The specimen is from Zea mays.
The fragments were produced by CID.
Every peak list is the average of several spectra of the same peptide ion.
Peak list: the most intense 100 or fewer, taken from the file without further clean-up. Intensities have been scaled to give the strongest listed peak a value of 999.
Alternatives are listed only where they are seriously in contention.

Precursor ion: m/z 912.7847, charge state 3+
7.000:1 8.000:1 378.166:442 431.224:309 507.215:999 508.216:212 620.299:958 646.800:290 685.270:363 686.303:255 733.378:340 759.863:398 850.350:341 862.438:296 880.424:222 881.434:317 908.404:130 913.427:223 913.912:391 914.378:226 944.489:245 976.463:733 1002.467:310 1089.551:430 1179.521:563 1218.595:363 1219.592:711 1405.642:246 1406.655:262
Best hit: DGVSESQFTQVINIELDQIIEAC[Carbamidomethyl]K
Assignment confidence: good
PTMs: carbamidomethylation on C23
Share of listed intensity explained: 57%
Order taken from the database: D1-F8, T9-N13, A22-K24
Peak identities: 378.166 y3, 431.224 y7++, 507.215 y4, 508.216 y4 isotope, 620.299 y5, 685.270 b7-H2O, 733.378 y6, 850.350 b8, 976.463 y8, 1089.551 y9, 1218.595 y10, 1405.642 b13, 1406.655 b13 isotope